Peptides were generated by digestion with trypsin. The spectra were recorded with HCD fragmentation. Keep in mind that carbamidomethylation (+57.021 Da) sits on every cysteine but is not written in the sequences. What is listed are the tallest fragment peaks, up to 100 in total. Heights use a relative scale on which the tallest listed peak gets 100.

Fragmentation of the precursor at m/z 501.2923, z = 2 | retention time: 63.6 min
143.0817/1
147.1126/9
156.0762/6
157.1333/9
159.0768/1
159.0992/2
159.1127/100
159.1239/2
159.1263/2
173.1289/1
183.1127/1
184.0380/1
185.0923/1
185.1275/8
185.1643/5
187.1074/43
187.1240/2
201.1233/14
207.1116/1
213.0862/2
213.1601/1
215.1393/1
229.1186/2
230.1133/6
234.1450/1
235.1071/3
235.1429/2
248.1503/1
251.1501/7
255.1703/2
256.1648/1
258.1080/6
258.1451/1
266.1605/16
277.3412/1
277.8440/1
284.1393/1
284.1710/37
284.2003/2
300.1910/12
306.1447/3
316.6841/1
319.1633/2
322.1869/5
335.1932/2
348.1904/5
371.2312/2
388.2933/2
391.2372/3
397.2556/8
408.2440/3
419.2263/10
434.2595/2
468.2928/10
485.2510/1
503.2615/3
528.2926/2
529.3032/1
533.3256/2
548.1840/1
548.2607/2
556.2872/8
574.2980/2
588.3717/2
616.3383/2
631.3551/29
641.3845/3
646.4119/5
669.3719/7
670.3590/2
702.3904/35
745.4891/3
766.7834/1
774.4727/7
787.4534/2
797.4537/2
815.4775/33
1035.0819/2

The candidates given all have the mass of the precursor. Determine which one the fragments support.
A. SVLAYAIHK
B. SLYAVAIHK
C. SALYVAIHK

Answer: A

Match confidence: near certain, 99%
Peak identities: y1 at 147.1126, y2 at 284.1710, y3 at 397.2556, y4 at 468.2928, y5 at 631.3551, y6 at 702.3904, y7 at 815.4775, y7^2+ at 408.2440, b2 at 187.1074, b3 at 300.1910, b4 at 371.2312, y2-H2O at 266.1605, a2 at 159.1127, int LA-CO at 157.1333, int LA at 185.1275, int VL-CO at 185.1643, int AY-CO at 207.1116, int VL at 213.1601, int AY at 235.1071, int IH at 251.1501, int AYA at 306.1447, int AIH at 322.1869, int LAY at 348.1904, int LAYA at 419.2263, int YAIH at 485.2510